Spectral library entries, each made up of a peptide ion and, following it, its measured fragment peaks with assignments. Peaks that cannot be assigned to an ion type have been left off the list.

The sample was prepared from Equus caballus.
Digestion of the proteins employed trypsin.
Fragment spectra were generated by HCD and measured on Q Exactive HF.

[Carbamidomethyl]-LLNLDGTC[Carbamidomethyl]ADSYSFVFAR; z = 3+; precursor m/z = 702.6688
120.081 [100] imm(F)
133.043 [26] imm(C(cam))
136.076 [71] imm(Y)
141.066 [7] internal GT-H2O
143.118 [68] a1
159.076 [12] internal GT
171.112 [7] b1
175.119 [31] y1
187.071 [8] internal AD
200.139 [17] internal LN-CO
207.114 [8] internal SF-CO
219.149 [36] internal FV-CO
228.134 [17] internal LN
235.108 [7] internal SF
246.157 [10] y2
247.144 [19] internal FV
256.202 [57] a2
284.197 [19] b2
343.162 [9] internal NLD
347.102 [11] internal C[Carbamidomethyl]AD
376.194 [11] y3-NH3
393.225 [29] y3
398.240 [27] b3
492.292 [30] y4
511.324 [11] b4
626.353 [11] b5
639.358 [40] y5
726.393 [84] y6
766.404 [13] b7-H2O
889.459 [39] y7
976.484 [29] y8
1091.516 [24] y9
1162.560 [17] y10
Probability: 0.85